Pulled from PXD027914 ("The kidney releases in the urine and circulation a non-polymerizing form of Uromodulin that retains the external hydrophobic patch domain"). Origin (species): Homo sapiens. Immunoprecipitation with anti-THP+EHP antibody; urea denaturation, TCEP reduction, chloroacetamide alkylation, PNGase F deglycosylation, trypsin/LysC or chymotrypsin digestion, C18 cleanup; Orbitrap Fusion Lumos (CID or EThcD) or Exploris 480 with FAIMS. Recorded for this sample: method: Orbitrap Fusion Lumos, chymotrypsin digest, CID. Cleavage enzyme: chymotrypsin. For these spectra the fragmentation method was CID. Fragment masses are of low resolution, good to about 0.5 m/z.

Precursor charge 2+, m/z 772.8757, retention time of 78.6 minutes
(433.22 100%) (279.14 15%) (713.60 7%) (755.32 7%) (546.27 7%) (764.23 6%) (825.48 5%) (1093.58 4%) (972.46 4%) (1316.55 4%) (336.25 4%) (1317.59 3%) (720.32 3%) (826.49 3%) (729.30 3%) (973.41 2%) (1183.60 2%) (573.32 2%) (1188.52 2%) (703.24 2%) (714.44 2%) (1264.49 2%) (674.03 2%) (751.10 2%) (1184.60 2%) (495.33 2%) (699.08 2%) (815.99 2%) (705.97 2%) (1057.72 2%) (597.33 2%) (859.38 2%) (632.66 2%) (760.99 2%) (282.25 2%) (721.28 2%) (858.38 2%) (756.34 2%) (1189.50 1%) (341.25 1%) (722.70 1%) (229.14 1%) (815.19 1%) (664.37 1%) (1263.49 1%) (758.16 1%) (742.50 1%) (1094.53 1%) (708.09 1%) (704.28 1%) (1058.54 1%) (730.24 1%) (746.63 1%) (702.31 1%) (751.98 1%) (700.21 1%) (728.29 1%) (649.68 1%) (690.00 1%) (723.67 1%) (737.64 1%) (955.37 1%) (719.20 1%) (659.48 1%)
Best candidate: C[Carbamidomethyl]SNPNFPEELKPL (prob. 0.90)
PTMs: carbamidomethylation on C1 | Molecular formula: C68H105N17O22S | Calculated mass: 1543.7341 Da | Share of listed intensity explained: 16% | Backbone bonds with an ion: 5 of 12 | Organism: Homo sapiens | Observed mass: 1543.737 Da | Order not fixed by the main ion series: C1-N3, P4-N5, P7-L10, P12-L13
Annotated peaks: {"573.32": "b5", "703.24": "b6-NH3", "704.28": "b6-NH3 isotope", "720.32": "b6", "721.28": "b6 isotope", "825.48": "y7", "826.49": "y7 isotope", "972.46": "y8", "973.41": "y8 isotope", "1183.60": "y10", "1184.60": "y10 isotope", "1188.52": "b10", "1189.50": "b10 isotope", "1316.55": "b11", "1317.59": "b11 isotope"}